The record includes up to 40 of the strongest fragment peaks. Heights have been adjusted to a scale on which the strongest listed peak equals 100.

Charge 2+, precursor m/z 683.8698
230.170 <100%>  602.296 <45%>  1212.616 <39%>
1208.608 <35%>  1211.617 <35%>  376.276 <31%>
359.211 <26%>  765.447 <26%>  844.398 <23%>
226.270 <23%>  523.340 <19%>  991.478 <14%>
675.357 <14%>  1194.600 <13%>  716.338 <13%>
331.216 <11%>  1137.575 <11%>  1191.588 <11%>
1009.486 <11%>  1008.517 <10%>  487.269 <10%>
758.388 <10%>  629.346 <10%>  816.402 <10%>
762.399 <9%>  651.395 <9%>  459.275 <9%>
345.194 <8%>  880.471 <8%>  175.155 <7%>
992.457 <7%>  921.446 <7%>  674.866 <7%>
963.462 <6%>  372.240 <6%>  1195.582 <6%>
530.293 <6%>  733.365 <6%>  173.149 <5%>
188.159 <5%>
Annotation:
230.170 → intact tag
602.296 → b3
376.276 → y1
359.211 → b1
765.447 → y4
844.398 → b5
523.340 → y2
991.478 → b6
675.357 → precursor-17^2
716.338 → b4
331.216 → a1
1008.517 → y6
487.269 → b2
816.402 → a5
651.395 → y3
459.275 → a2
880.471 → y5
674.866 → precursor-18^2
Peptide call: (tmt)-EQDNQFK(tmt)
Estimated probability: 99%
Modified residues: a TMT 6/10/11-plex tag on the N-terminus and a TMT 6/10/11-plex tag on K7
Intensity explained: 58%
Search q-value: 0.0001
Protein match: ATPase family gene 2 protein homolog A (AFG2A, Q8NB90)
Position in protein: 343-349
Protein's organism: Homo sapiens
Measured neutral mass: 1365.725 Da
Stretches of unproven order: none

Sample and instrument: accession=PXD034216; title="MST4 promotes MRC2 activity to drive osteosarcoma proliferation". Sample source (organism): Homo sapiens. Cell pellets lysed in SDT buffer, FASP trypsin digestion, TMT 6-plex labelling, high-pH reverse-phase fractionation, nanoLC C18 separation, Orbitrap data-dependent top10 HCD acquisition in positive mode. Sample conditions: strain: SaOS-2; material: osteosarcoma cells; tmt mix: MST4 overexpression and empty vector control, three replicates each. Proteolytic enzyme: trypsin. Instrument and fragmentation method: Orbitrap Fusion, HCD.